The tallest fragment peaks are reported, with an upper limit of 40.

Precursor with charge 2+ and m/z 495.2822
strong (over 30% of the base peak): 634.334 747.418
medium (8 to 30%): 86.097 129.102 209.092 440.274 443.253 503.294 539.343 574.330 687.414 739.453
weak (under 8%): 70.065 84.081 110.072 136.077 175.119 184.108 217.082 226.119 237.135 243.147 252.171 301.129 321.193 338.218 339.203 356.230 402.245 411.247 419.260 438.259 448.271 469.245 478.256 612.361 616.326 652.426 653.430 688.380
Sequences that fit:
1) NKLMTNLR, probability 99%
Calculated mass: 988.5488 Da | Termini: one end was not made by the enzyme | Order not fixed by the main ion series: N6-L7
Annotation:
634.334: y5
747.418: y6
503.294: y4
86.097: Imm-L/I
356.230: b3
226.119: b2-NH3
84.081: Imm-K-NH3
175.119: y1
339.203: b3-NH3
243.147: b2
438.259: y7++
338.218: b3-H2O
402.245: y3
616.326: y5-H2O

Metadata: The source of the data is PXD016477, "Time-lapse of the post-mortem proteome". The sample under study is from Mus musculus. Experimental condition: strain: CBB6F1; material: mandible (dentary); genotype: wild type; treatment: post-mortem at 21 °C; time: 24 h post-mortem. Digest: trypsin. Spectrometer: Q Exactive.